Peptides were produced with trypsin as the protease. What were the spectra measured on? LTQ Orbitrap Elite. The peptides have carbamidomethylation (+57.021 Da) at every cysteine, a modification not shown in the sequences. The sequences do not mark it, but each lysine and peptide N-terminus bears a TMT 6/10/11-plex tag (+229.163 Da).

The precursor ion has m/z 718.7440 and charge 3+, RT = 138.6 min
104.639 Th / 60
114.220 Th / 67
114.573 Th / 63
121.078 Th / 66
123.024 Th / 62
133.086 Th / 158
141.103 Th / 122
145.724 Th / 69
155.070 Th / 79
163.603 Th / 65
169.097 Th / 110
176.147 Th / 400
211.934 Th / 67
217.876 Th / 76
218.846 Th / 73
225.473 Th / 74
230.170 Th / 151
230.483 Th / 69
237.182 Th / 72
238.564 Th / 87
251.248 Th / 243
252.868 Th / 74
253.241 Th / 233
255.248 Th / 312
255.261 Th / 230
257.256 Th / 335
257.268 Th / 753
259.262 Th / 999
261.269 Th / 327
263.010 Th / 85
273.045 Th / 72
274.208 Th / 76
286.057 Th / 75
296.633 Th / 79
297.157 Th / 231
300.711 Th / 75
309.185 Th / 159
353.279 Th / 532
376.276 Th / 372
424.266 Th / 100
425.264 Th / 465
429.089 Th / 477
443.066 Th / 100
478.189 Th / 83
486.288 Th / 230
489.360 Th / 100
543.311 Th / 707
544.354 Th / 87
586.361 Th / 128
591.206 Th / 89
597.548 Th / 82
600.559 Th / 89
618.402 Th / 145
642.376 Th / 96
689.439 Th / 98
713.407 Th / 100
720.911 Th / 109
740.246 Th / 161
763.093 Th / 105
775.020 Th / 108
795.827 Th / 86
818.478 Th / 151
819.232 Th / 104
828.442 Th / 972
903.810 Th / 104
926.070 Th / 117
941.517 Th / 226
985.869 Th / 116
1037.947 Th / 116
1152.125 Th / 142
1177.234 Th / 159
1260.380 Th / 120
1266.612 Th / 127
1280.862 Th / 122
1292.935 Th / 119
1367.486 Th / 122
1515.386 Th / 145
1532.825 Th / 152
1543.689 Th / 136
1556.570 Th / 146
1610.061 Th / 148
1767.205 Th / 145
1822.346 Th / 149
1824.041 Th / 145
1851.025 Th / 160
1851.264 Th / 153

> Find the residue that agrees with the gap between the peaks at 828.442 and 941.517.
The spacing of 113.075 matches leucine or isoleucine (L/I), whose residue mass is 113.084.

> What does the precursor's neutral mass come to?
In daltons, 2153.210, from (m/z − 1.00728) × 3.

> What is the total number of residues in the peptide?
The peptide has 16 residues.

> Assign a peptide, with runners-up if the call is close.
QQVGADLPAQVEAELK
Certainty: almost certain, 98%
Next best: none close

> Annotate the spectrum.
230.17 = cleaved tag | 376.28 = y1 | 486.29 = b2 | 489.36 = y2 | 618.40 = y3 | 642.38 = b4 | 689.44 = y4 | 818.48 = y5 | 828.44 = b6 | 941.52 = b7

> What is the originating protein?
phosphoenolpyruvate carboxykinase (GTP) (A0A3Q2FEZ2), residues 612 to 627.

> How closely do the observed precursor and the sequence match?
The calculated m/z equals 718.7439; accordingly, the error equals +0.2 ppm.

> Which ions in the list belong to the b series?
b2, b4, b6 and b7.